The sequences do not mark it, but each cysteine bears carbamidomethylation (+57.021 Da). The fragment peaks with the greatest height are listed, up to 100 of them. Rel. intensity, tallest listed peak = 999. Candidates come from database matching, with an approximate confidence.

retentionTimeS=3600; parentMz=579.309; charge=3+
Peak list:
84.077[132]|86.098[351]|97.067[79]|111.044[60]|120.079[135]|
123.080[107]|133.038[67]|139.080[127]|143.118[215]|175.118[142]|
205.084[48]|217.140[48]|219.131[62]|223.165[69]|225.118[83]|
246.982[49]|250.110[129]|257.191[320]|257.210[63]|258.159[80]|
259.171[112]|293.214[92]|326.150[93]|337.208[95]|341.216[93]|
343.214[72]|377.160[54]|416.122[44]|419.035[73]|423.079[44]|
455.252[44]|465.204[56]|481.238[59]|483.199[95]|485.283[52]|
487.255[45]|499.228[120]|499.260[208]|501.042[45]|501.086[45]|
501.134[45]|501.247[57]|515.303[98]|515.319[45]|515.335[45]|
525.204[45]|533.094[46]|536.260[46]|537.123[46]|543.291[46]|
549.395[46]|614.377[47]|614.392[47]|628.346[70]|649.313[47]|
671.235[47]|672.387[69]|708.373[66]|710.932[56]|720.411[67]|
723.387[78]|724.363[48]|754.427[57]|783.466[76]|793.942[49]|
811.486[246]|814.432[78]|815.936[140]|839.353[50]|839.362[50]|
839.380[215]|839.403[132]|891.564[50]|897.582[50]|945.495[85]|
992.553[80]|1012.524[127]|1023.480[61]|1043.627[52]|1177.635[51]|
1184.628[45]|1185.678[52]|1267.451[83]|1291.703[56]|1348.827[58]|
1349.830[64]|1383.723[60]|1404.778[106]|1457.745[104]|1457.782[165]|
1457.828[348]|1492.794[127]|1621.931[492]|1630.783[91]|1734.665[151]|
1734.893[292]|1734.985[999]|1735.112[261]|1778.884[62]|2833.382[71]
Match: RAYAFDDIAVVPSRR (0.90)
Elemental formula: C77H122N24O22 | Theoretical neutral mass: 1734.9166 Da | Bond coverage: 5 of 14 | Observed mass: 1734.905 Da
Fragment assignments: y1 (175.118), y4 (515.303), y4(2+) (258.159), y5 (614.377), b7 (839.362), b9 (1023.480), immonium L/I (86.098), immonium F (120.079)

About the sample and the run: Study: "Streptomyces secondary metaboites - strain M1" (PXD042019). Source organism: Streptomyces globisporus. The sample: strain: M1 (rhizosphere isolate); material: mycelium (intracellular proteins); time: 3 days; extract: tryptic/Lys-C peptides of TCA-precipitated protein. Digest: trypsin. Mass spectrometer: TripleTOF 5600.